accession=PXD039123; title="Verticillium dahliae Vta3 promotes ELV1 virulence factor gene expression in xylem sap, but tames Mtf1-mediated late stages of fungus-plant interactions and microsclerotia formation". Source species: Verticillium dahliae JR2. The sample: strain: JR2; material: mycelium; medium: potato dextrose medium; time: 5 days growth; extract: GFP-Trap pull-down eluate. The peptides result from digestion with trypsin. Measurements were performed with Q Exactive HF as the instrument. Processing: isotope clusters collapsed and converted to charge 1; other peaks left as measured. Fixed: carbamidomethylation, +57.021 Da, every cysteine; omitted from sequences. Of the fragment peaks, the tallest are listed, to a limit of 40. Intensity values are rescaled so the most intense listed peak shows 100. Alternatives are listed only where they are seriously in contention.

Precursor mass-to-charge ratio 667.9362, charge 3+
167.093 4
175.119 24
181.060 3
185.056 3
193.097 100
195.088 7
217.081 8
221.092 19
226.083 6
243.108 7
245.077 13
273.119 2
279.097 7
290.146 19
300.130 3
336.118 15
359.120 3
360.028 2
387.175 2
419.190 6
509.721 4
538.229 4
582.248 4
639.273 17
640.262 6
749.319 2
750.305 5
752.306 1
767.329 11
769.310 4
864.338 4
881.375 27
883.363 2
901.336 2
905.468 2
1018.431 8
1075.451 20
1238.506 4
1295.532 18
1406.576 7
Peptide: GYDENQGYGHNQGYEDR
Confidence in the match: near certain
Modified residues: none | Elemental formula: C83H112N26O33 | Theoretical neutral mass: 2000.7885 Da | Precursor mass error: -0.9 ppm | Share of listed intensity explained: 93% | Observed mass: 2000.787 Da | Residues whose order the peaks leave open: G1-Y2, N5-Q6
Annotation: 175.119 y1; 290.146 y2; 419.190 y3; 582.248 y4; 639.273 y5; 767.329 y6; 881.375 y7; 1018.431 y8; 509.721 y8(2+); 1075.451 y9; 538.229 y9(2+); 1238.506 y10; 1295.532 y11; 769.310 y13(2+); 221.092 b2; 336.118 b3; 273.119 y2-NH3; 749.319 y6-H2O; 750.305 y6-NH3; 864.338 y7-NH3; 1406.576 y12-NH3; 193.097 a2; 167.093 int(GH-CO); 195.088 int(GH); 217.081 int(DE-CO); 243.108 int(NQ); 245.077 int(DE); 279.097 int(YD); 300.130 int(NQG); 359.120 int(DEN)